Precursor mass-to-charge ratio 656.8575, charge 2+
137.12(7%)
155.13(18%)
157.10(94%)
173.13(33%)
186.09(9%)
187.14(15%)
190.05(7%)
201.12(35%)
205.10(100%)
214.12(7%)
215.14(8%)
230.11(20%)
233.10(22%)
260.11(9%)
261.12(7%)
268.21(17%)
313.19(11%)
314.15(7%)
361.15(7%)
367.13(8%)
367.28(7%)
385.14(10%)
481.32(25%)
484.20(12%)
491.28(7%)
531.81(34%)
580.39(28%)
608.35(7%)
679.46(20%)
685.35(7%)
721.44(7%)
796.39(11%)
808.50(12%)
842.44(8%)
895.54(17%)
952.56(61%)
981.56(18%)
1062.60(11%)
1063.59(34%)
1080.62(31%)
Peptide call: TMQGSEVVNVLK[Label:13C(6)15N(2)]
Confidence in the match: 99%
Runners-up: n/a
Calculated mass: 1311.6948 Da
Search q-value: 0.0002
Protein match: Programmed cell death 6-interacting protein (PDCD6IP, Q8WUM4)
Residues: 542-553
Taxon: Homo sapiens
Measured neutral mass: 1311.700 Da
Order not shown by the fragments: T1-M2
Peak identities:
137.12(7%) y(1)-H2O
155.13(18%) y(1)
157.10(94%) unassigned
173.13(33%) unassigned
186.09(9%) internal-QG
187.14(15%) unassigned
190.05(7%) unassigned
201.12(35%) unassigned
205.10(100%) a(2)
214.12(7%) internal-VN
215.14(8%) unassigned
230.11(20%) unassigned
233.10(22%) b(2)
260.11(9%) internal-MQ
261.12(7%) unassigned
268.21(17%) y(2)
313.19(11%) internal-VVN
314.15(7%) unassigned
361.15(7%) b(3)
367.13(8%) unassigned
367.28(7%) y(3)
385.14(10%) unassigned
481.32(25%) y(4)
484.20(12%) unassigned
491.28(7%) unassigned
531.81(34%) y(10)-H2O^2
580.39(28%) y(5)
608.35(7%) unassigned
679.46(20%) y(6)
685.35(7%) unassigned
721.44(7%) unassigned
796.39(11%) unassigned
808.50(12%) y(7)
842.44(8%) unassigned
895.54(17%) y(8)
952.56(61%) y(9)
981.56(18%) unassigned
1062.60(11%) y(10)-H2O
1063.59(34%) y(10)-NH3
1080.62(31%) y(10)

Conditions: Species of origin: Homo sapiens. Sample details: strain: HAP1; material: cells; dose: 5 µM; time: 4 hours; extract: diGly (ubiquitin remnant) peptide enrichment. The protein sample was treated with trypsin for digestion. Instrument used: Q Exactive Plus. Fragmentation used: HCD.